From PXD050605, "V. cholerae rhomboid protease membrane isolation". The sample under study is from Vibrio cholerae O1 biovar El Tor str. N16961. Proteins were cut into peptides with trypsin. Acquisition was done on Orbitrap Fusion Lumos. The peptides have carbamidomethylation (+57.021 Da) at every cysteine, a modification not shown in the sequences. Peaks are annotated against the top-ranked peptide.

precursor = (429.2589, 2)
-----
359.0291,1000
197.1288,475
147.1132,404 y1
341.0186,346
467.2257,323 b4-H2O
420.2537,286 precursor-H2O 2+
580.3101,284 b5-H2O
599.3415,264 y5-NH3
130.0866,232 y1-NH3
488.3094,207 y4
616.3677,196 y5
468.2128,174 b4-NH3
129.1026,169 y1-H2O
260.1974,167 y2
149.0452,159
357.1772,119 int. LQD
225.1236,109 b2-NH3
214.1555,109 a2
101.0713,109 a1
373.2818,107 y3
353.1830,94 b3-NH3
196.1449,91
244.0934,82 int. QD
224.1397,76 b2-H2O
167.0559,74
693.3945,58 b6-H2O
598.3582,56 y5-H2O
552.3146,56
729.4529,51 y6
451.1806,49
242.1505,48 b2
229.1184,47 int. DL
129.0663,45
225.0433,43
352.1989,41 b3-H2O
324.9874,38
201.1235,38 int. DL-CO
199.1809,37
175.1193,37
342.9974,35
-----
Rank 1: QLQDLIK
Certainty: 99%
Calculated monoisotopic mass: 856.5018 Da
Error: +1.7 ppm
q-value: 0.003
From protein: Methyl-accepting chemotaxis protein (VC_2439, Q9KPD3)
Location: 150-156
Measured neutral mass: 856.503 Da
Order taken from the database: none